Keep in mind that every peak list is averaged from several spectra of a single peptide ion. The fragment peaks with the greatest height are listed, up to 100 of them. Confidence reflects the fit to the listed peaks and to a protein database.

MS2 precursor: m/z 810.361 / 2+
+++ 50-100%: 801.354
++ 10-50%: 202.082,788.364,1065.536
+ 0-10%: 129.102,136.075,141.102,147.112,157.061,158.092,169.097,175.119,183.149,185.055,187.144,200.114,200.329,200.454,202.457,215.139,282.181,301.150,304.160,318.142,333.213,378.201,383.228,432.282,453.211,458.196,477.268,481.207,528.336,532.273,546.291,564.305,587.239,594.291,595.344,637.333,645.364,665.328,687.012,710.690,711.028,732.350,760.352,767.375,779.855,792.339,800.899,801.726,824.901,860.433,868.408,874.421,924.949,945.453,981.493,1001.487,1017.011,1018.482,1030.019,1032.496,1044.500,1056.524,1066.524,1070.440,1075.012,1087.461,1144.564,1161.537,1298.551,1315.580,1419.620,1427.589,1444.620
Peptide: RE(+43.99)EESAAAAEVEER
How sure: about even, 50%
Runners-up: REE(+43.99)ESAAAAEVEER [about even, 45%]
The doubt is over which residue is modified.
Organism: Escherichia coli
Peak annotations, taking the likeliest candidate: 158.092: y1-NH3; 175.119: y1; 301.150: SAAA internal; 304.160: y2; 532.273: y4; 732.350: y6; 801.354: parent-H2O++; 874.421: y8; 945.453: y9; 1032.496: y10; 1070.440: b10-H2O; 1161.537: y11; 1298.551: b12-H2O; 1427.589: b13-H2O

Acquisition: Material from Escherichia coli was analysed. MS2 fragmentation method: HCD.